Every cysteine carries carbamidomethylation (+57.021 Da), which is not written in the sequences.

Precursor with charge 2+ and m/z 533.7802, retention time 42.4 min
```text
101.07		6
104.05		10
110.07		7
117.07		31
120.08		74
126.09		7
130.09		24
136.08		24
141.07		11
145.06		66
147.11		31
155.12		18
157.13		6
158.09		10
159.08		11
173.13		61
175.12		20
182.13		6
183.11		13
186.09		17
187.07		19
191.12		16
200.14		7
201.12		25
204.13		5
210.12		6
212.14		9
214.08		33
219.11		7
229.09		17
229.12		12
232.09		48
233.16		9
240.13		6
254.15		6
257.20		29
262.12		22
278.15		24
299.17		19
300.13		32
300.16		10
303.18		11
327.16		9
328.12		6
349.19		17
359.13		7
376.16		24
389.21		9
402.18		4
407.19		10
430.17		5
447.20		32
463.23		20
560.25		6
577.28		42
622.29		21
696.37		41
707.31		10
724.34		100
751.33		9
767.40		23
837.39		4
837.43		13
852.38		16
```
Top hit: ADLAYSASLR (confidence 90%)
Calculated monoisotopic mass: 1065.5455 Da; Precursor error: +0.4 ppm; Bond coverage: 4 of 9; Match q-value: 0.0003; From protein: Uncharacterized protein (HMPREF9195_00382, A0AA87TFM0); Position in protein: 852-861; Neutral mass: 1065.546 Da; Stretches of unproven order: A1-D2, Y5-L9
Annotation: {"175.12": "y1", "696.37": "y6", "767.40": "y7", "187.07": "b2", "158.09": "y1-NH3", "159.08": "a2", "136.08": "Imm-Y"}

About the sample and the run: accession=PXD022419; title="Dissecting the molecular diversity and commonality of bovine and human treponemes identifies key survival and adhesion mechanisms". Sample details: material: cell pellet. enzyme=trypsin. The spectra were recorded on Q Exactive.